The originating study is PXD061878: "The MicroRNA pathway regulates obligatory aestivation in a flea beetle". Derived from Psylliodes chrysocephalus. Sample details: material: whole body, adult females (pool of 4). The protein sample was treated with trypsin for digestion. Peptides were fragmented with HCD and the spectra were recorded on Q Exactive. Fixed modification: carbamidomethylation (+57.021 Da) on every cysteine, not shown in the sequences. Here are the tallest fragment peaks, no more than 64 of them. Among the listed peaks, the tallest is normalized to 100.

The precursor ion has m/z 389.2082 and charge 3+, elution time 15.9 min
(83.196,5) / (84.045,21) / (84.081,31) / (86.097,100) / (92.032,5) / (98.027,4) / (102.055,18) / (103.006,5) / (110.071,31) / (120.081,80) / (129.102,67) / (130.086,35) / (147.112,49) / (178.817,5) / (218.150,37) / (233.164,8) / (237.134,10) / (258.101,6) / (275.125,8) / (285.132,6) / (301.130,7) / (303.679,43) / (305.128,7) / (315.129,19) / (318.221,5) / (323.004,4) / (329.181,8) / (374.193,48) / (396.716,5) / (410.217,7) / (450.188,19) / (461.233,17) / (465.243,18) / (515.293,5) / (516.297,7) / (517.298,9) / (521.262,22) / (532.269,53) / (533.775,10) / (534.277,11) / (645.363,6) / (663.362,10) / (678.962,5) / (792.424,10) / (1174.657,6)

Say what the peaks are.
86.097 imm L/I
120.081 imm F
129.102 y1-H2O
532.269 y5
147.112 y1
374.193 b3
218.150 y2
130.086 y1-NH3
84.081 imm K-NH3
110.071 imm H
521.262 b4
84.045 imm E-H2O
315.129 internal ANE
102.055 imm E
465.243 y8^2
461.233 y4
534.277 y9^2 13C
237.134 b2
792.424 y7
533.775 y9^2
329.181 y3-H2O
275.125 internal HH
410.217 b7^2
645.363 y6
285.132 internal HF
396.716 y7^2

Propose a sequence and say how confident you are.
VHHFLANEAK
Match probability: 99%